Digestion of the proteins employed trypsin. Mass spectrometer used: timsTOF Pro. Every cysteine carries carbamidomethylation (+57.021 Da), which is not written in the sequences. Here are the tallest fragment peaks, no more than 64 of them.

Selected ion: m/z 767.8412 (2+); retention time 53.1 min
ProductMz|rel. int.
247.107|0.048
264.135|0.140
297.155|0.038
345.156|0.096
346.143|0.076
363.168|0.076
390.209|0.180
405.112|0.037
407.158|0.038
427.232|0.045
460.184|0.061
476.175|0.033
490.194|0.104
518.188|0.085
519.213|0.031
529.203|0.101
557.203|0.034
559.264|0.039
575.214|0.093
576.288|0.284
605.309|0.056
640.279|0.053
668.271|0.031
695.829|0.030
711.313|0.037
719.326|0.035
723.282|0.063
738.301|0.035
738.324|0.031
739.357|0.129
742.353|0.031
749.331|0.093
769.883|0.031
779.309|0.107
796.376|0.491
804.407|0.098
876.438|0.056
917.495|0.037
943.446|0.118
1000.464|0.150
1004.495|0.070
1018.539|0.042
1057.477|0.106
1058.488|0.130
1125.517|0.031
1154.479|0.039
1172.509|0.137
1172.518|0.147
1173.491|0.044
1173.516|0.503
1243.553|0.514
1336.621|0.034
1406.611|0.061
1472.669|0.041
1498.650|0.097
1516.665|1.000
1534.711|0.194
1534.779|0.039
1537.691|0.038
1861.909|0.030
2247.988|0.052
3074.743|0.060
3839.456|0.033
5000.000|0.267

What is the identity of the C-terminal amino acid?
Arginine [R].

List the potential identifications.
{"EFSNGGFGYWTNR": 0.99}

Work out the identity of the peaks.
- y6, 796.376
- y4, 576.288
- y3, 390.209
- y8, 1000.464
- y9 M+1, 1058.488
- y5, 739.357
- y7, 943.446
- b8-NH3, 779.309
- y9, 1057.477
- b6-NH3, 575.214
- b5-NH3, 518.188
- b3-H2O, 346.143
- b4-H2O, 460.184
- y4-NH3, 559.264

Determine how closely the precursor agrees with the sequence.
Theoretical m/z 767.8391; mass error +2.7 ppm.

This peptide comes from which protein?
Alpha-2-macroglobulin domain-containing protein (OXD698_LOCUS41707, A0A820CN95, Adineta steineri), residues 403 to 415; number of other genes with the same peptide: 1.

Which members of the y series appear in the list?
y3, y4, y5, y6, y7, y8 and y9.